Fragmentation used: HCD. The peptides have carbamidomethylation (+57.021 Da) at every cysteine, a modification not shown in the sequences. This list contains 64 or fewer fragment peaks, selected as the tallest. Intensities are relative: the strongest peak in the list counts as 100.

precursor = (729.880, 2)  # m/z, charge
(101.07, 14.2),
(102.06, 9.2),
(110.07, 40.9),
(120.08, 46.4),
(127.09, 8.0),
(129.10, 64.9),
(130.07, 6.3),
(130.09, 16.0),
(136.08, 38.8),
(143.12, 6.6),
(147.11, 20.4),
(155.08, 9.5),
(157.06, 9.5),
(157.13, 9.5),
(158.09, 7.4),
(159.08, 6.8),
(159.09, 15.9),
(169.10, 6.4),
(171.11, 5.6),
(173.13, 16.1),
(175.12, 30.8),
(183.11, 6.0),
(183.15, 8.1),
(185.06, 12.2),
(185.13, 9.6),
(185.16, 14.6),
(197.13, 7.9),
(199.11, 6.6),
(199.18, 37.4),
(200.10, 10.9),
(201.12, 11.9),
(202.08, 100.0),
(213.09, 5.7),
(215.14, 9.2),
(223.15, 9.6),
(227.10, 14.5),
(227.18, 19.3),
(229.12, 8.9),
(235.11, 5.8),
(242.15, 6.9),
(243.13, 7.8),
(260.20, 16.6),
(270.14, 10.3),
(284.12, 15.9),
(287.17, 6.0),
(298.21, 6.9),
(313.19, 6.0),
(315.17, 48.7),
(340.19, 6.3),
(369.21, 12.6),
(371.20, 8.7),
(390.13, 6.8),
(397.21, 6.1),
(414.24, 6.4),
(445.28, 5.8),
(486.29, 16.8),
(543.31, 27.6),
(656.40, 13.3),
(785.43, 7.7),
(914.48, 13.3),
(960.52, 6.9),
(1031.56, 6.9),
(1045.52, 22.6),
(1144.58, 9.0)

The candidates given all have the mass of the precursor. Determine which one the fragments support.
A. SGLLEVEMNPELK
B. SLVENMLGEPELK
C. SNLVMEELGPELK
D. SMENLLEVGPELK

Answer: C (SNLVMEELGPELK).

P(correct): 99%
Explained peaks: y(1) 147.11 | y(2) 260.20 | y(4) 486.29 | y(5) 543.31 | y(6) 656.40 | y(7) 785.43 | y(8) 914.48 | y(9) 1045.52 | b(2) 202.08 | b(3) 315.17 | b(4) 414.24 | y(1)-H2O 129.10 | y(1)-NH3 130.09 | b(2)-NH3 185.06 | b(4)-NH3 397.21 | a(3) 287.17 | internal-GPE 284.12 | internal-PEL 340.19 | internal-MEE 390.13 | Imm-E 102.06